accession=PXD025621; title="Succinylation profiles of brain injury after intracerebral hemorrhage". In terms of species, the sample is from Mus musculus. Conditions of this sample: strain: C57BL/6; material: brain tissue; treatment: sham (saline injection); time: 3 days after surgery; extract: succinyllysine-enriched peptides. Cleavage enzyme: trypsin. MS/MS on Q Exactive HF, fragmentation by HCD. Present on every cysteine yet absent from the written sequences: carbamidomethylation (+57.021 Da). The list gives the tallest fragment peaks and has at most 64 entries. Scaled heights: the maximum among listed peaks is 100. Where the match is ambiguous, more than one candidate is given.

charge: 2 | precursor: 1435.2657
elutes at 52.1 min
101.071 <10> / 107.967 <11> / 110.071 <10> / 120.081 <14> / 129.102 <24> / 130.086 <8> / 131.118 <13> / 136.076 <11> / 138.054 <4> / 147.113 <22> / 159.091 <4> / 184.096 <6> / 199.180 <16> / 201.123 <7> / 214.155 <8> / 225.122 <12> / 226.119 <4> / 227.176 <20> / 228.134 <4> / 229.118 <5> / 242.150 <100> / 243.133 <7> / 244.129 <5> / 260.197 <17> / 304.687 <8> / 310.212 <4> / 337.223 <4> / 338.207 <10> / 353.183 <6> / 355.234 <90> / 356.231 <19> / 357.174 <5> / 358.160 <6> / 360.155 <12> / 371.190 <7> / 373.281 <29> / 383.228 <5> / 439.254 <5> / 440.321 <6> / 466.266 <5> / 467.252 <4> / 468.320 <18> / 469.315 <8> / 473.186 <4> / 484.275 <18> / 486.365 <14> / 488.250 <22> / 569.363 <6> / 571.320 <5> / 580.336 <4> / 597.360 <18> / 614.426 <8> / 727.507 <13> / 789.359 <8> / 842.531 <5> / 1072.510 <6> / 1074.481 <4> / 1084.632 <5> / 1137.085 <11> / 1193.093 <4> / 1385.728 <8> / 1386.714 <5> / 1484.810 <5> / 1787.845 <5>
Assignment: LQLLEPFDKWDGK(succ)DLEDLQILIK
Confidence in the match: very likely, 95%
Alternative assignments: nothing close
Molecular formula: C133H209N29O41
Theoretical neutral mass: 2868.5161 Da
Precursor mass error: +0.3 ppm
Share of listed intensity explained: 78%
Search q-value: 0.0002
From protein: Aconitate hydratase, mitochondrial (Aco2, Q99KI0)
Neutral mass: 2868.517 Da
Order taken from the database: L1-Q2, P6-D11, G12-E16
Marked peaks: 101.071 is Imm-Q, 120.081 is Imm-F, 129.102 is y1-H2O, 130.086 is y1-NH3, 147.113 is y1, 159.091 is Imm-W, 199.180 is int LL-CO, 201.123 is int DL-CO, 214.155 is a2, 225.122 is b2-NH3, 227.176 is int LL, 229.118 is int DL, 242.150 is b2, 243.133 is int LE, 244.129 is int DK, 260.197 is y2, 337.223 is b3-H2O, 338.207 is b3-NH3, 355.234 is b3, 357.174 is int DLQ, 358.160 is int DLE, 360.155 is int PFD, 373.281 is y3, 440.321 is a4, 468.320 is b4, 473.186 is int DLED, 484.275 is int QLLE, 486.365 is y4, 488.250 is int PFDK, 569.363 is a5, 580.336 is b5-NH3, 597.360 is b5, 614.426 is y5, 727.507 is y6, 789.359 is int PFDKWD, 842.531 is y7, 1137.085 is y18(2+), 1193.093 is y19-NH3(2+), 1484.810 is y12